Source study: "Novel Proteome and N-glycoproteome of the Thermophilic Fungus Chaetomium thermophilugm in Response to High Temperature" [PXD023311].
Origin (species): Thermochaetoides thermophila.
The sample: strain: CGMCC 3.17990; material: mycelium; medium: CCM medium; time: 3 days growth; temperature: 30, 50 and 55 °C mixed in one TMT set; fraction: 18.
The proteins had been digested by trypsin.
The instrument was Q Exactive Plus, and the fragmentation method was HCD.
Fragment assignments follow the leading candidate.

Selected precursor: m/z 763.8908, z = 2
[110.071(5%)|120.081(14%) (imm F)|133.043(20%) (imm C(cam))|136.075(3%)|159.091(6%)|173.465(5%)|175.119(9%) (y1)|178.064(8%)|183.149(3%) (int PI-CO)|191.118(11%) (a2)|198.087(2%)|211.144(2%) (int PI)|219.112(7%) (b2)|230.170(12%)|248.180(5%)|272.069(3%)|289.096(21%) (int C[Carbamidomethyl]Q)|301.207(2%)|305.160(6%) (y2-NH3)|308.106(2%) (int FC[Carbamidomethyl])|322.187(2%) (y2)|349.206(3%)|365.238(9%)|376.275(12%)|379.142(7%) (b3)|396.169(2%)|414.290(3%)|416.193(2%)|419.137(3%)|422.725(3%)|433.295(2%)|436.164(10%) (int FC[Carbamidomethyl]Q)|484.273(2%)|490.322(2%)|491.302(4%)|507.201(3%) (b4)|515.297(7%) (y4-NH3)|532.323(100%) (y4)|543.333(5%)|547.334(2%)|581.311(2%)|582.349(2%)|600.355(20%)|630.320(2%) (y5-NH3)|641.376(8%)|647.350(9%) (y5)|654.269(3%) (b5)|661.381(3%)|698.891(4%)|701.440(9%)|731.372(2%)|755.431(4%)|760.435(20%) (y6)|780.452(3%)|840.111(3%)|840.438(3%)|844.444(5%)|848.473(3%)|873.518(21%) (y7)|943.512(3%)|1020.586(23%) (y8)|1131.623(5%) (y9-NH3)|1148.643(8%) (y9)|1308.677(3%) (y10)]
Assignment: AFC[Carbamidomethyl]QFILDPIFR
Probability: 0.99
Elemental formula: C73H107N17O17S | Monoisotopic mass: 1525.7752 Da | Precursor error: -5.3 ppm | Share of listed intensity explained: 64% | Bonds covered: 9 of 11 | Source protein: Elongation factor 2 (CTHT_0033570, G0S5T7) | Residues: 274-285